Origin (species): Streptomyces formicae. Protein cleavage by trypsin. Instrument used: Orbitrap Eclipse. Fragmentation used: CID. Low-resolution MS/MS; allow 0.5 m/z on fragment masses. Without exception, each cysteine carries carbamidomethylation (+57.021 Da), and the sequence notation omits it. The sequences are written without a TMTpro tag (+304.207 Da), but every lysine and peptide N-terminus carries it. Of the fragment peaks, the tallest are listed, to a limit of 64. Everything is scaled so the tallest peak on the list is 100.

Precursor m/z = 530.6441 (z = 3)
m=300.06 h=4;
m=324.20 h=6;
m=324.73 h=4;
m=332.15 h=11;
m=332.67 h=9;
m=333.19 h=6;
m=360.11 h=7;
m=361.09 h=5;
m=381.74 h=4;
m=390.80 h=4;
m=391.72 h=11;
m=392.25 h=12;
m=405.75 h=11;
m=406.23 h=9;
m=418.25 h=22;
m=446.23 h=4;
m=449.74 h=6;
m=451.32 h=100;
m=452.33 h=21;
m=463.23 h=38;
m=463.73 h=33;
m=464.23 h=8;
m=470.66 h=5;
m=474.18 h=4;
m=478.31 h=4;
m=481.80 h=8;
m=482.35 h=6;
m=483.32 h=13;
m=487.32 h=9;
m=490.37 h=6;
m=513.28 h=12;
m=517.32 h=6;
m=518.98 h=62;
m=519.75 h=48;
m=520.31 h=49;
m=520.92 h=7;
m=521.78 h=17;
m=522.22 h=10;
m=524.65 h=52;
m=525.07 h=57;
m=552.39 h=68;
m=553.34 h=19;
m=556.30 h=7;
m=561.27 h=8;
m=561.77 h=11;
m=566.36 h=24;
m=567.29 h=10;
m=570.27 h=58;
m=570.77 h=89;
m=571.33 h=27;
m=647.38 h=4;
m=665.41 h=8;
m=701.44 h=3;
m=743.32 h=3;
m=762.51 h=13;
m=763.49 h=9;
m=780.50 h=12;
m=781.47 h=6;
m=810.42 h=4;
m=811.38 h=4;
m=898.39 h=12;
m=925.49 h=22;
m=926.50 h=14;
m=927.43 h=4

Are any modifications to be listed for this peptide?
No, none to report.

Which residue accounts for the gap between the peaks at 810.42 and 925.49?
Spacing 115.07 -> aspartate (D), residue mass 115.03.

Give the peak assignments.
451.32 is y1, 552.39 is y2, 665.41 is y3, 780.50 is y4, 390.80 is y4++, 513.28 is y6++, 566.36 is b2, 810.42 is b4, 405.75 is b4++, 925.49 is b5, 463.23 is b5++, 570.77 is b7++, 647.38 is y3-H2O, 762.51 is y4-H2O, 524.65 is parent-H2O+++, 553.34 is y2 13C, 567.29 is b2 13C, 781.47 is y4 13C, 926.50 is b5 13C

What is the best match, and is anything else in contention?
FNPFDLTK
ID confidence: 99%
Could also be: none in contention

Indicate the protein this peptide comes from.
Catalase (CAT, P00432, Bos taurus), residues 294 to 301 (not unique: other genes encoding it, 5).

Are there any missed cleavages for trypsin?
The peptide contains none.